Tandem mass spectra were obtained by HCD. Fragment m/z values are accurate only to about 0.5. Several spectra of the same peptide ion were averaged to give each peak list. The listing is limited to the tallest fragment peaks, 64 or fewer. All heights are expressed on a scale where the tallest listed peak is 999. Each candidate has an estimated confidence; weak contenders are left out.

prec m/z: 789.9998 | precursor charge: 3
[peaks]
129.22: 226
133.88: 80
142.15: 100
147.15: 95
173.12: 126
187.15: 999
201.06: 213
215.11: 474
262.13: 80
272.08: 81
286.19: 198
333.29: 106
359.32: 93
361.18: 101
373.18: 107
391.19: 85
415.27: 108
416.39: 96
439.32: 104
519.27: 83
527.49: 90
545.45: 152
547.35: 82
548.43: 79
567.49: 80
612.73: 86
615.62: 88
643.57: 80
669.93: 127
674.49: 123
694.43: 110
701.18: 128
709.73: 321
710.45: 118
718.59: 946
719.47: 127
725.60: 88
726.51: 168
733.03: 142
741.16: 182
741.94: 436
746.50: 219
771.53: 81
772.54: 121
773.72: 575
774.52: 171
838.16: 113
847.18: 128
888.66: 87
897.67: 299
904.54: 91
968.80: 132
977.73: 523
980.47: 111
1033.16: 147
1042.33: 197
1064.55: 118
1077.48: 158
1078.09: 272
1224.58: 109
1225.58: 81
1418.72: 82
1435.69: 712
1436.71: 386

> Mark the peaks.
147.15 y1 +K
545.45 y4 +ERL
674.49 y5 +E
904.54 y7 +TE
1064.55 y8 +C[+57.0215]
1224.58 y9 +C[+57.0215]
612.73 y9^2
669.93 y10^2 +N
1435.69 y11 +P
718.59 y11^2
847.18 y13^2 +EQ
897.67 y14^2 +T
977.73 y15^2 +C[+57.0215]
1042.33 y16^2 +E
1077.48 y17^2 +A
215.11 b2 +DV
286.19 b3 +A
415.27 b4 +E
733.03 b12^2
129.22 y1-H2O
1033.16 y16-H2O^2
187.15 a2
1225.58 y9 13C
1436.71 y11 13C

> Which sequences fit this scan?
DVAEC[+57.0215]TEQPNC[+57.0215]C[+57.0215]TEEERLK
Estimated confidence: 0.99
Not ruled out: n/a

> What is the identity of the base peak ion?
What appears at m/z 187.15 is a2, namely the first 2 residues (DV), charge 1+, minus CO.

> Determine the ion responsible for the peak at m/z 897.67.
m/z 897.67: y14^2, the last 14 residues (TEQPNCCTEEERLK), charge 2+.

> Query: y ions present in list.
y1, y4, y5, y7, y8, y9, y10, y11, y13, y14, y15, y16 and y17.

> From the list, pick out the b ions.
b2, b3, b4 and b12.